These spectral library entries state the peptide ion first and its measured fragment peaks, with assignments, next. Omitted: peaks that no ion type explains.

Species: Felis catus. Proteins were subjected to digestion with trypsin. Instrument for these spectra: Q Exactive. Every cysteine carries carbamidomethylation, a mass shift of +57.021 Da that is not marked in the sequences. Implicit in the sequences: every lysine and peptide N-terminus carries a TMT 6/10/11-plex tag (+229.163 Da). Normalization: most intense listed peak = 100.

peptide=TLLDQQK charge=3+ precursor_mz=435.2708
101.071	18	immonium Q
229.117	5	int. LD
230.170	58	tag ion
244.092	9	int. DQ
244.156	9	y2-NH3^2
303.222	9	a1
331.217	49	b1
359.249	2	y1-NH3
376.274	88	y1
416.306	16	a2
426.290	7	b2-H2O
444.301	100	b2
486.321	4	y2-H2O
504.333	28	y2
529.391	6	a3
557.384	35	b3
615.365	15	y3-NH3
632.391	3	y3
672.411	36	b4
800.473	3	b5
Confidence: 99%

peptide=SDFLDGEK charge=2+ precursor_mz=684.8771
120.081	12	immonium F
230.170	100	tag ion
317.203	6	b1
376.276	33	y1
432.230	30	b2
505.322	4	y2
551.304	3	a3
562.340	32	y3
579.300	11	b3
677.366	9	y4
692.387	4	b4
807.409	21	b5
937.513	7	y6
993.478	4	b7
Confidence: 99%

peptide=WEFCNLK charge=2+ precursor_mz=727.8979
120.081	66	immonium F
230.170	100	tag ion
376.276	63	y1
388.253	9	a1
416.249	15	b1
489.361	7	y2
517.298	6	a2
545.292	18	b2
603.401	6	y3
692.359	8	b3
719.383	4	p-NH3^2
763.435	8	y4
852.389	6	b4
910.504	9	y5
966.433	9	b5
1039.547	9	y6
1079.510	3	b6
Confidence: 99%

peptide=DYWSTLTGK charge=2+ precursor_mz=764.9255
136.076	26	immonium Y
159.092	12	immonium W
230.170	100	tag ion
345.197	96	b1
376.275	24	y1
433.298	38	y2
480.266	33	a2
508.261	55	b2
534.345	44	y3
647.429	23	y4
666.346	22	a3
694.340	31	b3
748.479	20	y5
753.375	5	a4
755.921	11	p-H2O^2
781.372	24	b4
817.498	4	y6-H2O
835.510	37	y6
854.423	9	a5
864.408	13	b5-H2O
882.421	23	b5
967.511	9	a6
977.499	6	b6-H2O
995.511	12	b6
1021.588	19	y7
1078.540	4	b7-H2O
1096.550	11	b7
1184.658	19	y8
Confidence: 99%

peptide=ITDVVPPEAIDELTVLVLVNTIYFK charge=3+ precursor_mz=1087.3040
120.081	6	immonium F
136.076	1	immonium Y
185.166	1	int. VL-CO
201.124	2	int. TV
213.161	2	int. VL
227.103	2	int. PE
230.171	10	tag ion
245.077	6	int. DE
314.208	1	int. LTV
324.155	11	int. PPE
358.161	2	int. IDE
376.276	17	y1
395.193	13	int. PPEA
508.275	6	int. PPEAI
523.343	13	y2
559.330	10	b3
623.305	18	int. PPEAID
658.399	17	b4
686.409	17	y3
757.467	100	b5
799.484	6	y4
900.542	4	y5
996.568	2	y6-H2O
1014.580	12	y6
1080.609	2	b8
1113.651	10	y7
1151.645	5	b9
1226.715	6	y8
1264.729	4	b10
1325.791	2	y9
Confidence: 99%